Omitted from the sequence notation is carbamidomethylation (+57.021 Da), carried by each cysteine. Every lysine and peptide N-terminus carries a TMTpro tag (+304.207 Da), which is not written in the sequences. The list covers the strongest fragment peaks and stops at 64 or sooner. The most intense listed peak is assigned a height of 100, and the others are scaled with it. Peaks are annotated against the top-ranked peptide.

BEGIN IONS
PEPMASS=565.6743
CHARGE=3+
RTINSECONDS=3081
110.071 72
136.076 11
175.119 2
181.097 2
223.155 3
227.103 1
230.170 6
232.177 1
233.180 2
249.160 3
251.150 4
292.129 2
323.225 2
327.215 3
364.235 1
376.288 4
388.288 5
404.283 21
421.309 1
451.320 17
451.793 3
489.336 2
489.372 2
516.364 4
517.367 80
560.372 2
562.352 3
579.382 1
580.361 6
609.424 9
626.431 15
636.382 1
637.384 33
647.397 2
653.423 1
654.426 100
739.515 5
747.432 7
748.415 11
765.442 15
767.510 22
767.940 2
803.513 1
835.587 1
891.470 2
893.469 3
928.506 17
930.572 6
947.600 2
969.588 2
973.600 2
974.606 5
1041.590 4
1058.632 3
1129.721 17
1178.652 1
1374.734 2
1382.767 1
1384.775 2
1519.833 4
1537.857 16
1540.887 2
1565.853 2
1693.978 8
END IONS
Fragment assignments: 451.320 y1, 580.361 y2, 637.384 y3, 765.442 y4, 928.506 y5, 1041.590 y6, 1178.652 y7, 404.283 b1, 517.367 b2, 654.426 b3, 767.510 b4, 930.572 b5, 1058.632 b6, 562.352 y2-H2O, 747.432 y4-H2O, 748.415 y4-NH3, 376.288 a1, 489.372 a2, 626.431 a3, 739.515 a4, 223.155 int. LH-CO, 251.150 int. LH, 292.129 int. YQ, 364.235 int. LHL, 110.071 imm H, 136.076 imm Y
Putative IDs:
  VLHLYQGEK (99%)
Molecular formula: C66[13C]14H129N15[15N]4O20
Theoretical neutral mass: 1694.0012 Da
Bond coverage: 8 of 8
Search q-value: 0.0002
Residues whose order the peaks leave open: none

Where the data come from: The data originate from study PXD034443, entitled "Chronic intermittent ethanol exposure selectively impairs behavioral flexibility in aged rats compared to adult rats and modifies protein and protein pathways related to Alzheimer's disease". The specimen is from Rattus norvegicus. Sample details: material: hippocampus; time: young adult (8 weeks old at start); tmt mix: ethanol gavage and water gavage rats; fraction: 14. The sample was digested using trypsin. Acquired on Q Exactive HF.